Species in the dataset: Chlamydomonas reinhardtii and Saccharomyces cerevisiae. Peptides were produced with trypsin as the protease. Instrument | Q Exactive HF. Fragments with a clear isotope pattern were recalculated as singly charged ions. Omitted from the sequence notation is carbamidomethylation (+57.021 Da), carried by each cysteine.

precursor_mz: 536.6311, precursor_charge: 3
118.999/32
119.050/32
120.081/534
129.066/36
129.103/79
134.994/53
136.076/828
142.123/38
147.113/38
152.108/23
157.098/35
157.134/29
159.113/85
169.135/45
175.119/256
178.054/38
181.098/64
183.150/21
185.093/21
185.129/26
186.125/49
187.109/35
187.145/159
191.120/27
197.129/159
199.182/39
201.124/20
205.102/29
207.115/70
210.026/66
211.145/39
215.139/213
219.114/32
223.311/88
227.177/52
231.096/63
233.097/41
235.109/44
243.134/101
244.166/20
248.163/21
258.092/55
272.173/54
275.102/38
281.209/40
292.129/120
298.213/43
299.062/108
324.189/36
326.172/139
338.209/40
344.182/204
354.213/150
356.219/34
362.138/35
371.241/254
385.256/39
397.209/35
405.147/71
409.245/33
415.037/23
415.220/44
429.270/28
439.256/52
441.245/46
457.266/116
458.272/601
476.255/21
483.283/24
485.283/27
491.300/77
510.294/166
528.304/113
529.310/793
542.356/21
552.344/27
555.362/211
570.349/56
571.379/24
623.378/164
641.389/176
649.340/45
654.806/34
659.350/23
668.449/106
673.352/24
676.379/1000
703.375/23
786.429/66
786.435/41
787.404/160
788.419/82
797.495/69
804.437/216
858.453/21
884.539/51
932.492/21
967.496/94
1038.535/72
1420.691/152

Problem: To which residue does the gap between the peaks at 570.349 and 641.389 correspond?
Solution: The gap equals 71.040 and corresponds to alanine (A), which has a residue mass of 71.037.

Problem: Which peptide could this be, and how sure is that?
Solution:
#1 LTELLAYQFASPVR 0.99

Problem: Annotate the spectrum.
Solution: imm F at 120.081, imm Y at 136.076, int(SP-28) at 157.098, int(LA-28) at 157.134, y1 at 175.119, int(SP) at 185.093, int(LA) at 185.129, y3^2+ at 186.125, a2 at 187.145, int(FA-28) at 191.120, b2-18 at 197.129, int(LL-28) at 199.182, int(AY-28) at 207.115, b2 at 215.139, int(FA) at 219.114, int(LL) at 227.177, int(TE) at 231.096, int(AY) at 235.109, int(EL) at 243.134, int(YQ) at 292.129, int(LLA) at 298.213, b3-18 at 326.172, int(ELL-18) at 338.209, b3 at 344.182, y3-17 at 354.213, int(ELL) at 356.219, y3 at 371.241, a4 at 429.270, b4-18 at 439.256, y4-17 at 441.245, b4 at 457.266, y4 at 458.272, int(LAYQ) at 476.255, y5 at 529.310, a5 at 542.356, b5-18 at 552.344, b5 at 570.349, b6-18 at 623.378, b6 at 641.389, y6-17 at 659.350, y6 at 676.379, y7-18 at 786.429, b7-18 at 786.435, y7-17 at 787.404, y8 at 967.496, y9 at 1038.535

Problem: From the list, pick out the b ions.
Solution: b2, b3, b4, b5 and b6.